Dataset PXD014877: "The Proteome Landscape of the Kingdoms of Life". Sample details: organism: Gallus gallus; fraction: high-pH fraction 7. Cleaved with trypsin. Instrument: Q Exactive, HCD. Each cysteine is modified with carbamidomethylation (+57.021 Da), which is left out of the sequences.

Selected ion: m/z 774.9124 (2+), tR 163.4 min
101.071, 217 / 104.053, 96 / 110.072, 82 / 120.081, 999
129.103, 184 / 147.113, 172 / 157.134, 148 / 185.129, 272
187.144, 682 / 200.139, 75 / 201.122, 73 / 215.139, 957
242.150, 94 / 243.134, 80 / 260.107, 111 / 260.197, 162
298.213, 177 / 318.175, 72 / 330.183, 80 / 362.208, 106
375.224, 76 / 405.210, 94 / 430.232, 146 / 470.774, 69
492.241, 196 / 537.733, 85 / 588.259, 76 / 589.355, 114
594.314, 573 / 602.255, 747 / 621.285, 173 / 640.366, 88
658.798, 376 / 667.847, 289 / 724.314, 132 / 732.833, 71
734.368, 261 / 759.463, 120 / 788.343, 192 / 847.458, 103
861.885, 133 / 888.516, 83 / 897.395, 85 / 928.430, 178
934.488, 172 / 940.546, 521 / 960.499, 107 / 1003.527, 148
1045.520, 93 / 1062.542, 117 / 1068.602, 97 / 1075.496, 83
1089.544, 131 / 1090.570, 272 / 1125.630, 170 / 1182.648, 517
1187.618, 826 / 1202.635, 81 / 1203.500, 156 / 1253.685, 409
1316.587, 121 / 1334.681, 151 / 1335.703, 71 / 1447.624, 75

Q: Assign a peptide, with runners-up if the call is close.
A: TLFPSDEGLTIDLK, 99%

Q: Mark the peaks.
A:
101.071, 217 ? / 104.053, 96 ? / 110.072, 82 ? / 120.081, 999 Imm-F
129.103, 184 y1-H2O / 147.113, 172 y1 / 157.134, 148 ? / 185.129, 272 ?
187.144, 682 a2 / 200.139, 75 ? / 201.122, 73 ? / 215.139, 957 b2
242.150, 94 ? / 243.134, 80 ? / 260.107, 111 ? / 260.197, 162 y2
298.213, 177 ? / 318.175, 72 ? / 330.183, 80 ? / 362.208, 106 b3
375.224, 76 y3 / 405.210, 94 ? / 430.232, 146 ? / 470.774, 69 ?
492.241, 196 ? / 537.733, 85 ? / 588.259, 76 ? / 589.355, 114 y5
594.314, 573 y11 2+ / 602.255, 747 ? / 621.285, 173 ? / 640.366, 88 ?
658.798, 376 ? / 667.847, 289 y12 2+ / 724.314, 132 ? / 732.833, 71 ?
734.368, 261 ? / 759.463, 120 y7 / 788.343, 192 ? / 847.458, 103 ?
861.885, 133 ? / 888.516, 83 ? / 897.395, 85 ? / 928.430, 178 ?
934.488, 172 ? / 940.546, 521 ? / 960.499, 107 ? / 1003.527, 148 y9
1045.520, 93 ? / 1062.542, 117 ? / 1068.602, 97 ? / 1075.496, 83 ?
1089.544, 131 ? / 1090.570, 272 y10 / 1125.630, 170 ? / 1182.648, 517 ?
1187.618, 826 y11 / 1202.635, 81 ? / 1203.500, 156 ? / 1253.685, 409 ?
1316.587, 121 ? / 1334.681, 151 y12 / 1335.703, 71 ? / 1447.624, 75 ?

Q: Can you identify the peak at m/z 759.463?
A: At m/z 759.463: y7, corresponding to the last 7 residues (GLTIDLK), charge 1+.